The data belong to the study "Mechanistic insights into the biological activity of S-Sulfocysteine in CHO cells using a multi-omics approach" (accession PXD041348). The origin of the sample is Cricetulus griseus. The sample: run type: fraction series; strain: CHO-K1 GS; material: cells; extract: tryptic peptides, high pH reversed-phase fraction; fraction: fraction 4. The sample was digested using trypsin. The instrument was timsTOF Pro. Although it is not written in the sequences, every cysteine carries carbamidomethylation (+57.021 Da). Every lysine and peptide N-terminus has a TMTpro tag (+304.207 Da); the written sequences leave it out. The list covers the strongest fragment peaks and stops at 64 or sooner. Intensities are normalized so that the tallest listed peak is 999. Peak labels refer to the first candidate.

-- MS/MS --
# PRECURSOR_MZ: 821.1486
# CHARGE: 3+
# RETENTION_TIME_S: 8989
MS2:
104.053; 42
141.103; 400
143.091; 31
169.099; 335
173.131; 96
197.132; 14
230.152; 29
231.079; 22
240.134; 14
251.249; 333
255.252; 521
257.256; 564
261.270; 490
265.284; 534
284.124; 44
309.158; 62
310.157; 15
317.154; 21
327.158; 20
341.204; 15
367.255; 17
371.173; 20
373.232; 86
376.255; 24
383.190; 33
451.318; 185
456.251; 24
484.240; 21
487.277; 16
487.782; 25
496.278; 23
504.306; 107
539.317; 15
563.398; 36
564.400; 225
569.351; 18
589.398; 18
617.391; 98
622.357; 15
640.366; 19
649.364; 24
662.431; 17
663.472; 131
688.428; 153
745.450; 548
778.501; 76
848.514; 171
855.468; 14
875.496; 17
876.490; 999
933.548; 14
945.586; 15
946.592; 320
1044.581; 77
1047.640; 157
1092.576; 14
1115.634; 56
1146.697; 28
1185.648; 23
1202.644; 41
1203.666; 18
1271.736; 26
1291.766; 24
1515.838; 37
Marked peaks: 451.318 is y1+ | 564.400 is y2+ | 663.472 is y3+ | 778.501 is y4+ | 946.592 is y6+ | 1047.640 is y7+ | 1146.697 is y8+ | 376.255 is b1+ | 504.306 is b3+ | 617.391 is b4+ | 688.428 is b5+ | 745.450 is b6+ | 876.490 is b7+ | 1044.581 is b9+ | 1115.634 is b10+ | 1202.644 is b11+ | 1515.838 is b14+ | 589.398 is a4+ | 240.134 is int PAA | 284.124 is int PAD | 371.173 is int MPAA | 383.190 is int PADV | 496.278 is int PADVI | 539.317 is int PAASLV | 104.053 is M immonium
Likeliest peptide: AGAIAGMPAASLVTPADVIK (confidence 99%)
Mods: only the fixed ones; Elemental formula: C98[13C]14H191N23[15N]4O31S; Theoretical neutral mass: 2460.4271 Da; Backbone bonds with an ion: 16 of 19; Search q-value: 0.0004